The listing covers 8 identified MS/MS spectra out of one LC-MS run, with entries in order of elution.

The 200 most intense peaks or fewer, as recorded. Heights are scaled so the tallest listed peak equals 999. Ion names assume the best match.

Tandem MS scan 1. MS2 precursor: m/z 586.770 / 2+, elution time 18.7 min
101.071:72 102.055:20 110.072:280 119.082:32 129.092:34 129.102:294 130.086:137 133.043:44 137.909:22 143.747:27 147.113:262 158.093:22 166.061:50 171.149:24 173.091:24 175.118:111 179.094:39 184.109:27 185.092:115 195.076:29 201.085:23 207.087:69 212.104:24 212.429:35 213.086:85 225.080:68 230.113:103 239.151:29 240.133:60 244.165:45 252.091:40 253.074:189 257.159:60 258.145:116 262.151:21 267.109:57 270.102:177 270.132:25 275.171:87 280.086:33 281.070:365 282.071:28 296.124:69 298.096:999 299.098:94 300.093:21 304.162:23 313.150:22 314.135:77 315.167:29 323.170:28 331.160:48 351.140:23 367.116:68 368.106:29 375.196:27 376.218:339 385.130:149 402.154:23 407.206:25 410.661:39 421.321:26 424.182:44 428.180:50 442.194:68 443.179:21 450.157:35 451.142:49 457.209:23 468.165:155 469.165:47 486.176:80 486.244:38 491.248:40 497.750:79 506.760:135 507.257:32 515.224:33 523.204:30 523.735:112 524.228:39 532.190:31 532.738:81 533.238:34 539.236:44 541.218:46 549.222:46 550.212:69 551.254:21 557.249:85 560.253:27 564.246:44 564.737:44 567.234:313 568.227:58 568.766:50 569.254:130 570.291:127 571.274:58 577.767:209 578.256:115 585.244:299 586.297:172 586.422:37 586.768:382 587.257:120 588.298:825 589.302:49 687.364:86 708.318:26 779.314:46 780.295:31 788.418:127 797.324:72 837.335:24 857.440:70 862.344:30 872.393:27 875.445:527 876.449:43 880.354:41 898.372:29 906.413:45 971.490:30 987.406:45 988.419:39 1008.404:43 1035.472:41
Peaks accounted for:
y1+: 147.113
y2+: 275.171
y3+: 376.218
y4+: 491.248
y6+: 687.364
y7+: 788.418
y8+: 875.445
y9++: 506.760
b2+: 298.096
b3+: 385.130
b4+: 486.176
b7+: 797.324
b8+: 898.372
y1-H2O+: 129.102
y1-NH3+: 130.086
y2-H2O+: 257.159
y2-NH3+: 258.145
y5-H2O+: 570.291
y5-NH3+: 571.274
y8-H2O+: 857.440
y9-H2O++: 497.750
b2-H2O+: 280.086
b3-H2O+: 367.116
b4-H2O+: 468.165
b5-H2O+: 567.234
b7-H2O+: 779.314
b8-H2O+: 880.354
a1+: 133.043
a2+: 270.102
p-H2O++: 577.767
p-NH3++: 578.256
p++: 586.768
int. PD-CO: 185.092
int. TQ-H2O: 212.104
int. PD: 213.086
int. TQ: 230.113
int. PDT-H2O: 296.124
int. PDT: 314.135
int. PDTQ: 442.194
immonium Q: 101.071
immonium H: 110.072
b2+ isotope: 299.098
b4-H2O+ isotope: 469.165
y8+ isotope: 876.449
Likeliest peptide: C[Carbamidomethyl]HSTVPDTQK (confidence 0.99)
Cleavages seen: 8 of 9 | From protein: Solute carrier organic anion transporter family member 2A1 (Slco2a1, Q9EPT5) | Location: 155-164

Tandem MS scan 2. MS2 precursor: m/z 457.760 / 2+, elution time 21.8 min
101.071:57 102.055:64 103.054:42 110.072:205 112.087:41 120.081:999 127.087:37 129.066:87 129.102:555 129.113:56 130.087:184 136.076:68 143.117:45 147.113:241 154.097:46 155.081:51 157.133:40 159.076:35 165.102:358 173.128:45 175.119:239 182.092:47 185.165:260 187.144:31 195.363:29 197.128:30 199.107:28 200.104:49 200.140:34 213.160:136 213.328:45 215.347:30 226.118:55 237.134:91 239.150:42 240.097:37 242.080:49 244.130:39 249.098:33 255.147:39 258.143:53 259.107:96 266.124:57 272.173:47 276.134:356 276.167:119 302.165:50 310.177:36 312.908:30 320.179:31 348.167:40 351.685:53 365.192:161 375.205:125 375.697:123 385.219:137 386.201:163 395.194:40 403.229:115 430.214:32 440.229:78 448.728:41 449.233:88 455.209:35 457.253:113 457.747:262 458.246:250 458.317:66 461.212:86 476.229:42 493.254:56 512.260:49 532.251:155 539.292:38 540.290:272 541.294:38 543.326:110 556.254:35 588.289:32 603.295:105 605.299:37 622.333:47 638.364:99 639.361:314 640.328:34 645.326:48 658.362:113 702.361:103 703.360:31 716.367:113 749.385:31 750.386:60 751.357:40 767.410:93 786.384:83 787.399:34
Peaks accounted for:
y1+: 147.113
y3+: 395.194
y4+: 532.251
y5+: 603.295
y6+: 702.361
y6++: 351.685
b2+: 213.160
y1-H2O+: 129.102
y1-NH3+: 130.087
y5-CH4SO+: 539.292
y6-CH4SO+: 638.364
b7-H2O+: 750.386
b7-H2O++: 375.697
a2+: 185.165
immonium H: 110.072
y6+ isotope: 703.360
Likeliest peptide: LVVAHM[Oxidation]TK (confidence 0.98)
Cleavages seen: 5 of 7 | From protein: Choline/ethanolaminephosphotransferase 1 (Cept1, Q8BGS7) | Location: 334-341

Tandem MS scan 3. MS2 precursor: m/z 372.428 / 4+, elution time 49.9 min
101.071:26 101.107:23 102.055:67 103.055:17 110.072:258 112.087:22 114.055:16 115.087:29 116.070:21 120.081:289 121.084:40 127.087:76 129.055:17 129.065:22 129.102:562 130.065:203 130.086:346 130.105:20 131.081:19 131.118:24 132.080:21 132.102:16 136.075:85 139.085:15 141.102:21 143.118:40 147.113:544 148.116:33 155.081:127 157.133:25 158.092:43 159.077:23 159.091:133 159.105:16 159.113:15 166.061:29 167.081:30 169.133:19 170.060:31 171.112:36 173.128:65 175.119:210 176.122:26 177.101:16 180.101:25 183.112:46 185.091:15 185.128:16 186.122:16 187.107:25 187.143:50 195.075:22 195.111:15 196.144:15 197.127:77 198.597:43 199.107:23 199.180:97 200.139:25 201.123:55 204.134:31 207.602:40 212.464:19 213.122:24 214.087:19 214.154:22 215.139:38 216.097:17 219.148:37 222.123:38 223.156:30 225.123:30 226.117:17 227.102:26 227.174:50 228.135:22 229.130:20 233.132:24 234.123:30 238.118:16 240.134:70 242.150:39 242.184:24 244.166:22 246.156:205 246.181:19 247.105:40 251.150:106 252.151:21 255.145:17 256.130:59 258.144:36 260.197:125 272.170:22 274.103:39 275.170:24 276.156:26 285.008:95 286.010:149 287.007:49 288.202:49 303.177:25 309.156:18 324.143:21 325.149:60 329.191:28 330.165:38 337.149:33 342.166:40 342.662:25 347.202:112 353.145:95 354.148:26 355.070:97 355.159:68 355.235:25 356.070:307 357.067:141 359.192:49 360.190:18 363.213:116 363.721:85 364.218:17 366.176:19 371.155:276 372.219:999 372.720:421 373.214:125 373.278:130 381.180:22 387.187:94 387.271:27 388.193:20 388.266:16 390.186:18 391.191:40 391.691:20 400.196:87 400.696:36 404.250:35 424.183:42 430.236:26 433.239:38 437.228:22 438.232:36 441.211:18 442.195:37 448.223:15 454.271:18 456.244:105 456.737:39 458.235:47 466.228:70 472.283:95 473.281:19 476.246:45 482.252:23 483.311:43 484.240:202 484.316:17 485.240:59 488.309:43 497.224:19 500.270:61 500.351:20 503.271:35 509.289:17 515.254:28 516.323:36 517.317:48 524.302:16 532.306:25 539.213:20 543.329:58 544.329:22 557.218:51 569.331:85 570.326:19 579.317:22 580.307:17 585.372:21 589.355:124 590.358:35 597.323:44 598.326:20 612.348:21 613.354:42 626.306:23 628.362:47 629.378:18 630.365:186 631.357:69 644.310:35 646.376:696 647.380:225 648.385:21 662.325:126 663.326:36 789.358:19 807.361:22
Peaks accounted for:
y1+: 175.119
y2+: 246.156
y3+: 347.202
y4+: 476.246
y5+: 662.325
y6++: 400.196
y7++: 456.737
b2+: 258.144
y1-NH3+: 158.092
y2-NH3+: 229.130
y3-H2O+: 329.191
y4-H2O+: 458.235
y5-H2O+: 644.310
y6-H2O++: 391.191
y7-NH3++: 448.223
b2-H2O+: 240.134
b3-H2O+: 355.159
b4-H2O+: 442.195
b5-H2O+: 557.218
b7-H2O+: 807.361
b8-H2O++: 497.224
a1+: 102.055
immonium K: 101.107
immonium H: 110.072
immonium R-NH3: 112.087
immonium W: 159.091
y1+ isotope: 176.122
y6-H2O++ isotope: 391.691
y6++ isotope: 400.696
y5+ isotope: 663.326
Likeliest peptide: EKDSDLHWETAR (confidence 0.99)
Cleavages seen: 8 of 11 | From protein: Nephronectin (Npnt, Q91V88) | Location: 434-445

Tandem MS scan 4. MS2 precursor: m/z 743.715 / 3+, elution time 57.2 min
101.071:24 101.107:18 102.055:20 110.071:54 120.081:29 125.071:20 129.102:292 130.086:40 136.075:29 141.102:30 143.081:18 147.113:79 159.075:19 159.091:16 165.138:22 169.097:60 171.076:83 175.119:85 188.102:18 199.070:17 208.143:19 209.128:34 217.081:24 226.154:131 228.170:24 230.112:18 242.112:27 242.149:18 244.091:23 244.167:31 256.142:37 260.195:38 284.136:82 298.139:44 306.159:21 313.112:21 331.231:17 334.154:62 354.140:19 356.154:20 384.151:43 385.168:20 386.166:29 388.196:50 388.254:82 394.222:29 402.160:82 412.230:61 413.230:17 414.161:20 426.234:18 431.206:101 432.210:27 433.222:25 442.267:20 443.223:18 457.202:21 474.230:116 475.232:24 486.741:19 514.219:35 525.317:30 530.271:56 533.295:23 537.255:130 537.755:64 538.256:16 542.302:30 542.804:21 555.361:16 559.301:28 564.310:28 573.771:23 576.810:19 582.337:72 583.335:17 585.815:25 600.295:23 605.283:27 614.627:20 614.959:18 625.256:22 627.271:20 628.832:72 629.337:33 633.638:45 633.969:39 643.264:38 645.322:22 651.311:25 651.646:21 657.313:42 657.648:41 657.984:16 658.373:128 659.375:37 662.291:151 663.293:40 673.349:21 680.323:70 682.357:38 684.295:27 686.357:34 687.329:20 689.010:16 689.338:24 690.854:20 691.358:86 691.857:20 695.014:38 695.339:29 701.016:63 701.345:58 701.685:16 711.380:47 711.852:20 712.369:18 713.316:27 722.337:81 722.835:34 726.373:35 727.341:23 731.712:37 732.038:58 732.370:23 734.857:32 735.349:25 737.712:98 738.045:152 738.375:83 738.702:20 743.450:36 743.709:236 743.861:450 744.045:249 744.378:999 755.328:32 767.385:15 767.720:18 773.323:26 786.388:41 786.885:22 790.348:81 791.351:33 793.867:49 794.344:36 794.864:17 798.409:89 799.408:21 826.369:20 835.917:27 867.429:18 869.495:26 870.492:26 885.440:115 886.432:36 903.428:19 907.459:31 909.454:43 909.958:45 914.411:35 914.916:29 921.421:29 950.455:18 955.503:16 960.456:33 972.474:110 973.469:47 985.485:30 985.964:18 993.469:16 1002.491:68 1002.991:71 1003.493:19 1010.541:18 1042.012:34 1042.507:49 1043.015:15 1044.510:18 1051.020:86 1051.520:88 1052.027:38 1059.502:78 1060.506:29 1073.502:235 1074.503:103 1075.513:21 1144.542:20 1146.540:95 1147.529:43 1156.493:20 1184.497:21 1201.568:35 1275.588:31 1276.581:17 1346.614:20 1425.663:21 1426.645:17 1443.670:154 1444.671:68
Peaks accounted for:
y1+: 147.113
y2+: 260.195
y3+: 331.231
y4+: 388.254
y5+: 525.317
y6+: 582.337
y7+: 711.380
y8+: 798.409
y9+: 885.440
y9++: 443.223
y10+: 972.474
y10++: 486.741
y11+: 1059.502
y12+: 1146.540
y12++: 573.771
y13+: 1275.588
y14+: 1346.614
y15+: 1443.670
y15++: 722.337
y16++: 786.388
y17++: 835.917
y18++: 909.454
y19++: 1002.491
y20++: 1051.020
y20+++: 701.016
b2+: 226.154
b3+: 412.230
b4+: 559.301
b5+: 658.373
b7++: 442.267
b9++: 542.302
b10++: 585.815
b19++: 985.485
b20++: 1042.012
y1-H2O+: 129.102
y1-NH3+: 130.086
y9-H2O+: 867.429
y15-H2O+: 1425.663
y15-NH3+: 1426.645
y20-NH3++: 1042.507
b2-H2O+: 208.143
b2-NH3+: 209.128
b3-H2O+: 394.222
b9-H2O++: 533.295
b10-H2O++: 576.810
a1+: 101.107
p-H2O+++: 737.712
p-NH3+++: 738.045
p+++: 743.709
int. PA-CO: 141.102
int. PA: 169.097
int. ES-H2O: 199.070
int. ES: 217.081
int. VK: 228.170
int. GAL: 242.149
int. PAE: 298.139
int. WF-CO: 306.159
int. WF: 334.154
int. KPAE: 426.234
int. PWF: 431.206
int. WFV: 433.222
int. PWFV: 530.271
immonium E: 102.055
immonium H: 110.071
immonium F: 120.081
immonium W: 159.091
b3+ isotope: 413.230
int. PWF isotope: 432.210
b9++ isotope: 542.804
y6+ isotope: 583.335
b5+ isotope: 659.375
y20+++ isotope: 701.345
y20+++ 2nd isotope: 701.685
y15++ isotope: 722.835
p-NH3+++ isotope: 738.375
p+++ isotope: 744.045
y16++ isotope: 786.885
y8+ isotope: 799.408
y18++ isotope: 909.958
y19++ isotope: 1002.991
y19++ 2nd isotope: 1003.493
y20-NH3++ isotope: 1043.015
y20++ isotope: 1051.520
y20++ 2nd isotope: 1052.027
y11+ isotope: 1060.506
y13+ isotope: 1276.581
y15+ isotope: 1444.671
Likeliest peptide: KPWFVKPAESSSSSEGHGALK (confidence 0.99)
Cleavages seen: 20 of 20

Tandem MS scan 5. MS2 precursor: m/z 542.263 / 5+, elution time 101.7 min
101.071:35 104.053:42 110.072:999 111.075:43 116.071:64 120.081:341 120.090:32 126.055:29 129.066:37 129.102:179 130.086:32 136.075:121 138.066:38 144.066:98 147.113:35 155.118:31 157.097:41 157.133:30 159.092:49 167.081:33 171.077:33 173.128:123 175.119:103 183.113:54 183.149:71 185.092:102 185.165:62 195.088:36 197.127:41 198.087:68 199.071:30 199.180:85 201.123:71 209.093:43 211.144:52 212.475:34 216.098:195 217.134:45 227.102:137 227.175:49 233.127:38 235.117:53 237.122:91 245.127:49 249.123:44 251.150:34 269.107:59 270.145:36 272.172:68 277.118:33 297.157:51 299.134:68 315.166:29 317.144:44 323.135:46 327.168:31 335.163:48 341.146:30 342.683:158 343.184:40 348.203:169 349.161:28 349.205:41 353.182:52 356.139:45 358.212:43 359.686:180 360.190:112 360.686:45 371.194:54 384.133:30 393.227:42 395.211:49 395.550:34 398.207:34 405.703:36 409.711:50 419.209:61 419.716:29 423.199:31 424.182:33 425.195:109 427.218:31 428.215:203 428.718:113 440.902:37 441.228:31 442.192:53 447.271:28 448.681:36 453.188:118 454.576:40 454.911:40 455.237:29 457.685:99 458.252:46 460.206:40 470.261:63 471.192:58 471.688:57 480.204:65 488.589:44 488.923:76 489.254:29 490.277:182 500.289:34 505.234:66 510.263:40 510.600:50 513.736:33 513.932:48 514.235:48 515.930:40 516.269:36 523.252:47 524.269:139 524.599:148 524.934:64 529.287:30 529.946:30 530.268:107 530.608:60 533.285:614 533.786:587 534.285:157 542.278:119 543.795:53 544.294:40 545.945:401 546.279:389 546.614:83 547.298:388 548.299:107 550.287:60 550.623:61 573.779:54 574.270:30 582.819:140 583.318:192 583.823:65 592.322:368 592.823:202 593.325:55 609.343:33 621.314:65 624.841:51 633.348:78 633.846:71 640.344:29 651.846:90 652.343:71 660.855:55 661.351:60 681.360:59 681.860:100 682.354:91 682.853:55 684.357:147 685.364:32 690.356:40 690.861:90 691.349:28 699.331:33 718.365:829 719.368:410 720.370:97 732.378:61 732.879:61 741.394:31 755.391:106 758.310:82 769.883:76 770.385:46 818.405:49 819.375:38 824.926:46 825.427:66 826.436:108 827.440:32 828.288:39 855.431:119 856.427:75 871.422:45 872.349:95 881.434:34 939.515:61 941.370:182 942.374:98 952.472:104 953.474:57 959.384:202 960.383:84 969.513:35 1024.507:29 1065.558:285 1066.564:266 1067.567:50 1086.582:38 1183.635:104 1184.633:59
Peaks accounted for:
y1+: 175.119
y3+: 393.227
y4+: 490.277
y5+: 547.298
y6+: 684.357
y6++: 342.683
y7+: 755.391
y8+: 826.436
y9+: 939.515
y9++: 470.261
y10+: 1086.582
y11+: 1183.635
y11++: 592.322
y12++: 660.855
y12+++: 440.902
y14++: 769.883
y15++: 818.405
y15+++: 545.945
b4+: 423.199
b7+: 758.310
b8+: 872.349
b9+: 959.384
y5-NH3+: 530.268
b9-H2O+: 941.370
b9-H2O++: 471.192
int. NSL-H2O: 297.157
int. NSL: 315.166
int. SMH: 356.139
int. PFL: 358.212
int. PSMH: 453.188
int. PFLAA: 500.289
immonium M: 104.053
immonium H: 110.072
immonium F: 120.081
immonium Y: 136.075
immonium H isotope: 111.075
y6++ isotope: 343.184
y15+++ isotope: 546.279
y15+++ 2nd isotope: 546.614
y5+ isotope: 548.299
y11++ isotope: 592.823
y11++ 2nd isotope: 593.325
y12++ isotope: 661.351
y6+ isotope: 685.364
y14++ isotope: 770.385
y8+ isotope: 827.440
b9-H2O+ isotope: 942.374
b9+ isotope: 960.383
y11+ isotope: 1184.633
Likeliest peptide: LGDHGYDNSLPSMHPFLAAHGPAFR (confidence 0.99)
Cleavages seen: 17 of 24 | From protein: Bis(5'-adenosyl)-triphosphatase enpp4 (Enpp4, Q8BTJ4) | Location: 336-360

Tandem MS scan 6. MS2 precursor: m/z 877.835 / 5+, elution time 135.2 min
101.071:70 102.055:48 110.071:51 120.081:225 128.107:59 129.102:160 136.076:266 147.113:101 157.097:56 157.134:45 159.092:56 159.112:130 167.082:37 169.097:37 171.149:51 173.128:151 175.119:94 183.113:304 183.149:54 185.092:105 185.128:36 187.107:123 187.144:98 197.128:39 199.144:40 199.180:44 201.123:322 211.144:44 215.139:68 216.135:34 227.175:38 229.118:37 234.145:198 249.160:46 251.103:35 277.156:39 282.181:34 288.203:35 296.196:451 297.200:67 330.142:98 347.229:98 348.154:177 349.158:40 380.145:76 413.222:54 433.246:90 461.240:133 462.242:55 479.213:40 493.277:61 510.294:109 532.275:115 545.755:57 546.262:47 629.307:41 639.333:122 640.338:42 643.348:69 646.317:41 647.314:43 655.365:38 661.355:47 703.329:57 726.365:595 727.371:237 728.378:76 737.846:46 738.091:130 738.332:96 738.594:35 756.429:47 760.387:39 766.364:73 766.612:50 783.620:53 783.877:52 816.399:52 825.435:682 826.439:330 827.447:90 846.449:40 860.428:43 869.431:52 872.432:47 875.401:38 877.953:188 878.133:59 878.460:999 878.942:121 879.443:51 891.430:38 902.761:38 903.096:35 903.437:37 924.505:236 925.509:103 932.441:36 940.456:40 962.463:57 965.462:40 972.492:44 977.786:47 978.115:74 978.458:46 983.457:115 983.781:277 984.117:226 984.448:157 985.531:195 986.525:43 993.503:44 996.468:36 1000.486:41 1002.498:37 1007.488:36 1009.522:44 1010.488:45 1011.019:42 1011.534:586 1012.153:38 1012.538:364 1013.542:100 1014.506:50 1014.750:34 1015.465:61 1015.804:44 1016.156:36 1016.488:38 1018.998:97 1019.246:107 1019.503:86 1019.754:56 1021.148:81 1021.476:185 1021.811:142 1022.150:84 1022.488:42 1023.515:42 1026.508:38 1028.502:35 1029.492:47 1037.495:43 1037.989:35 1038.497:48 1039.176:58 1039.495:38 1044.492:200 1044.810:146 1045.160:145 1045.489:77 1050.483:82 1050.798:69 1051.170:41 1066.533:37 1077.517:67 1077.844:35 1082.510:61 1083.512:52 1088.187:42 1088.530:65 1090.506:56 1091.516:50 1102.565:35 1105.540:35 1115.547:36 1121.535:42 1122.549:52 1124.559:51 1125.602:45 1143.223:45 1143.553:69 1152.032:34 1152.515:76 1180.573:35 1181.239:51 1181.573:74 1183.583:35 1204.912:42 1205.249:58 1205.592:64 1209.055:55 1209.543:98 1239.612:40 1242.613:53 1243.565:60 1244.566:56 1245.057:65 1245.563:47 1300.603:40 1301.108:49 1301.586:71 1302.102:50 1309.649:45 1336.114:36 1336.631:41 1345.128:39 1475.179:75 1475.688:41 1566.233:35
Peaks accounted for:
y1+: 147.113
y2+: 234.145
y3+: 347.229
y4+: 510.294
y5+: 639.333
y6+: 726.365
y7+: 825.435
y7++: 413.222
y8+: 924.505
y9+: 1011.534
y28+++: 1066.533
b2+: 201.123
b6+: 661.355
y1-H2O+: 129.102
y2-H2O+: 216.135
b2-H2O+: 183.113
b3-H2O+: 296.196
b6-H2O+: 643.348
b7-H2O+: 756.429
b21-H2O++: 1124.559
a2+: 173.128
int. PS-CO: 157.097
int. LA-CO: 157.134
int. SV-CO: 159.112
int. PS-H2O: 167.082
int. SV-H2O: 169.097
int. VV-CO: 171.149
int. LP-CO: 183.149
int. PS: 185.092
int. LA: 185.128
int. SV: 187.107
int. TL-CO: 187.144
int. TL-H2O: 197.128
int. VV: 199.144
int. LL-CO: 199.180
int. LP: 211.144
int. TL: 215.139
int. LL: 227.175
int. DI: 229.118
int. YL-CO: 249.160
int. SY: 251.103
int. YL: 277.156
int. PSY-H2O: 330.142
int. PSY: 348.154
int. SEY: 380.145
int. LPSY: 461.240
int. VSEY: 479.213
int. PSYLA: 532.275
int. PSYLAN: 646.317
immonium Q: 101.071
immonium E: 102.055
immonium H: 110.071
immonium F: 120.081
immonium Y: 136.076
b3-H2O+ isotope: 297.200
int. PSY isotope: 349.158
int. LPSY isotope: 462.242
y5+ isotope: 640.338
y6+ isotope: 727.371
y6+ 2nd isotope: 728.378
y7+ isotope: 826.439
y7+ 2nd isotope: 827.447
y8+ isotope: 925.509
y9+ isotope: 1012.538
y9+ 2nd isotope: 1013.542
Likeliest peptide: VTLPSYLANGGDGFQM[Oxidation]IKDELLKHDSGDQDISVVSEYISK (confidence 0.90)
Cleavages seen: 12 of 39 | From protein: 5'-nucleotidase (Nt5e, Q61503) | Location: 497-536

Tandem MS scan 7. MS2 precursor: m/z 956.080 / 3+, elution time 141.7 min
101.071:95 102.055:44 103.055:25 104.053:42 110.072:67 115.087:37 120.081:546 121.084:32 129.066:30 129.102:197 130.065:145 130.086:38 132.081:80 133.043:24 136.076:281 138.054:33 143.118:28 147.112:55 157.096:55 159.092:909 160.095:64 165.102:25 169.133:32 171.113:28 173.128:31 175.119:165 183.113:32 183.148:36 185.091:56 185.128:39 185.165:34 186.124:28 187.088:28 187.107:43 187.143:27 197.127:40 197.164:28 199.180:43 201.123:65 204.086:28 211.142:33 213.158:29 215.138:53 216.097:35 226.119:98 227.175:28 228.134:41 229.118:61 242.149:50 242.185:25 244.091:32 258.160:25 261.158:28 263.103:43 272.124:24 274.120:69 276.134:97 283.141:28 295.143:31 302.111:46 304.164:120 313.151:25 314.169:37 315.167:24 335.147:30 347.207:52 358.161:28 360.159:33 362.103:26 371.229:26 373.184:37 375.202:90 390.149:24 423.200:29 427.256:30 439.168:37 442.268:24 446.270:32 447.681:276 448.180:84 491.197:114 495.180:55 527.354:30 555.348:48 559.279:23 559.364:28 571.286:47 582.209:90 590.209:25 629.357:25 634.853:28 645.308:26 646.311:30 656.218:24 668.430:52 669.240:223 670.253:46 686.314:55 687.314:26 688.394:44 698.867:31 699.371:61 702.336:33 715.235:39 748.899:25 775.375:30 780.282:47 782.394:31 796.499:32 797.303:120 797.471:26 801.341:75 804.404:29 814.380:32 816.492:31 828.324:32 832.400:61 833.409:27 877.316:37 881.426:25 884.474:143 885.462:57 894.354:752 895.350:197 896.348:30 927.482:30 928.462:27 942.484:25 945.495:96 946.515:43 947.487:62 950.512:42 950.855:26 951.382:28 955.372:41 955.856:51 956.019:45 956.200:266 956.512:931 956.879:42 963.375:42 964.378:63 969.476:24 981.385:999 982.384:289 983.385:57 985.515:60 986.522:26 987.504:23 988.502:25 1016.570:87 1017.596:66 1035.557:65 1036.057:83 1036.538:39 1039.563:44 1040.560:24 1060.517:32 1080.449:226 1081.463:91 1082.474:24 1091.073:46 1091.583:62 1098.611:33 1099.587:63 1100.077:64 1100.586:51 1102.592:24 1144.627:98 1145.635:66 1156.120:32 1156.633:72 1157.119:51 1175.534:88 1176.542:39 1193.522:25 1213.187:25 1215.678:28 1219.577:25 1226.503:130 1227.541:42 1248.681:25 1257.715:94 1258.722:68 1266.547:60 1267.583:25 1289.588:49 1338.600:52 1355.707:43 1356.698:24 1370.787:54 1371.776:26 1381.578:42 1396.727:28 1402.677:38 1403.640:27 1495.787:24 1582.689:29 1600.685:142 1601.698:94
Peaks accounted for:
y1+: 175.119
y2+: 335.147
y3+: 495.180
y4+: 582.209
y5+: 669.240
y6+: 797.303
y7+: 894.354
y7++: 447.681
y8+: 981.385
y8++: 491.197
y9+: 1080.449
y10+: 1266.547
y11+: 1381.578
b2+: 157.096
b3+: 304.164
b4+: 375.202
b6+: 559.279
b7+: 646.311
b8+: 832.400
b10+: 1060.517
b11+: 1175.534
b12+: 1338.600
b14+: 1600.685
y6-NH3+: 780.282
y6-H2O++: 390.149
y7-NH3+: 877.316
y7-NH3++: 439.168
y8-H2O+: 963.375
b8-H2O+: 814.380
b9-H2O+: 927.482
b14-H2O+: 1582.689
a2+: 129.102
a4+: 347.207
a8+: 804.404
int. PS: 185.091
int. VS: 187.107
int. ID-CO: 201.123
int. QS: 216.097
int. PQ: 226.119
int. ID: 229.118
int. FD: 263.103
int. PSS: 272.124
int. SW: 274.120
int. GFA: 276.134
int. DW: 302.111
int. SPQ: 313.151
int. WVS: 373.184
int. PSSWI: 571.286
int. PSSWID: 686.314
immonium Q: 101.071
immonium F: 120.081
immonium C(cam): 133.043
immonium Y: 136.076
immonium W: 159.092
immonium F isotope: 121.084
immonium W isotope: 160.095
y7++ isotope: 448.180
int. PSSWID isotope: 687.314
b8+ isotope: 833.409
y7+ isotope: 895.350
y7+ 2nd isotope: 896.348
y8+ isotope: 982.384
y8+ 2nd isotope: 983.385
b11+ isotope: 1176.542
b14+ isotope: 1601.698
Likeliest peptide: VGFAPSSWIDDYFDWVSPQSSC[Carbamidomethyl]C[Carbamidomethyl]R (confidence 0.99)
Cleavages seen: 20 of 23 | From protein: NPC intracellular cholesterol transporter 1 (Npc1, O35604) | Location: 935-958
Likely co-fragmented peptide: KLEALLQGGEVEEVILQAEKELSLAR/3 at m/z 955.87, with b2+ 242.185, b3+ 371.229, b4+ 442.268, y4+ 446.270, b5+ 555.348, b6+ 668.430, y6+ 688.394, y7+ 816.492, y9+ 1016.570, y10+ 1144.627, y11+ 1257.715, b13+ 1396.727

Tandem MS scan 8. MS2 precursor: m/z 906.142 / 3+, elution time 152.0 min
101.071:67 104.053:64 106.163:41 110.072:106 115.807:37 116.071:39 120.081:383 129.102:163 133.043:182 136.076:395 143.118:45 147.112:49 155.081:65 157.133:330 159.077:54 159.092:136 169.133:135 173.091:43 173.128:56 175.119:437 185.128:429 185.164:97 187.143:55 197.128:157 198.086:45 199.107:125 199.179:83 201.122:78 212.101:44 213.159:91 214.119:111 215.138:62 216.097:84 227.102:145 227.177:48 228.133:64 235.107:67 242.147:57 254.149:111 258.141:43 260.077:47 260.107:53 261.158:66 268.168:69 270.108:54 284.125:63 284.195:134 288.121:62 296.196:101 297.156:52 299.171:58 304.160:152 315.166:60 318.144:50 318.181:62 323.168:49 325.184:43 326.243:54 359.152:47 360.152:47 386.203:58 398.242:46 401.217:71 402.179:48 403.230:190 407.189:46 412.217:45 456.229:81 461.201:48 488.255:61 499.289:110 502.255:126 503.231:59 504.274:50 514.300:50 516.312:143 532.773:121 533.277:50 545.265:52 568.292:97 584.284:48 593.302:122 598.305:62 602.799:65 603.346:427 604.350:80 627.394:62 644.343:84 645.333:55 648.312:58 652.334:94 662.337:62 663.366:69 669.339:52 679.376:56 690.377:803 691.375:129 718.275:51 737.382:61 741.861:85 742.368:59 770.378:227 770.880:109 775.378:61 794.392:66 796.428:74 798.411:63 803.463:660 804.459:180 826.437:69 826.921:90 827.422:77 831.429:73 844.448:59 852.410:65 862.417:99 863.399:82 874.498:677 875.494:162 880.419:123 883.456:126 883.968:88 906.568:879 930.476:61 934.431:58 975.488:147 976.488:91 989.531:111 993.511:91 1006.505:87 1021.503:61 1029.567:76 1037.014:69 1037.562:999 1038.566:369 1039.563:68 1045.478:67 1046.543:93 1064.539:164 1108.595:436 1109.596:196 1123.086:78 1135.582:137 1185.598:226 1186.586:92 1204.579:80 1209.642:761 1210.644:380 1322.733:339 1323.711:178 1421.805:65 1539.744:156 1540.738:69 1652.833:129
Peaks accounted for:
y1+: 175.119
y2+: 304.160
y3+: 403.230
y4+: 516.312
y5+: 603.346
y6+: 690.377
y7+: 803.463
y8+: 874.498
y9+: 1037.562
y10+: 1108.595
y11+: 1209.642
y12+: 1322.733
y13+: 1421.805
b2+: 185.128
b3+: 284.195
b4+: 398.242
b5+: 499.289
b8+: 880.419
b9+: 993.511
b10+: 1064.539
b11+: 1135.582
y3-NH3+: 386.203
b6-H2O+: 644.343
b6-NH3+: 645.333
b7-H2O+: 775.378
b8-H2O+: 862.417
b8-NH3+: 863.399
b9-H2O+: 975.488
b10-H2O+: 1046.543
a2+: 157.133
int. TA-H2O: 155.081
int. TA: 173.091
int. SL-CO: 173.128
int. IV-CO: 185.164
int. IT-CO: 187.143
int. IT-H2O: 197.128
int. NT-H2O: 198.086
int. SL: 201.122
int. IV: 213.159
int. VN: 214.119
int. IT: 215.138
int. NT: 216.097
int. AY: 235.107
int. C[Carbamidomethyl]V: 260.107
int. VNT-H2O: 297.156
int. VNT: 315.166
int. AAC[Carbamidomethyl]V: 402.179
int. TAYA: 407.189
immonium M: 104.053
immonium C(cam): 133.043
immonium Y: 136.076
y5+ isotope: 604.350
y6+ isotope: 691.375
y7+ isotope: 804.459
y8+ isotope: 875.494
b9-H2O+ isotope: 976.488
y9+ isotope: 1038.566
y9+ 2nd isotope: 1039.563
y10+ isotope: 1109.596
y11+ isotope: 1210.644
Likeliest peptide: AIVNTYMSLAAC[Carbamidomethyl]VITAYALSSLVER (confidence 0.99)
Cleavages seen: 21 of 24 | From protein: Ammonium transporter Rh type A (Rhag, Q9QUT0) | Location: 249-273

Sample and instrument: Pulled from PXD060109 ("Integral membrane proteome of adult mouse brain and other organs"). Sample species: Mus musculus. Digestion of the proteins employed trypsin.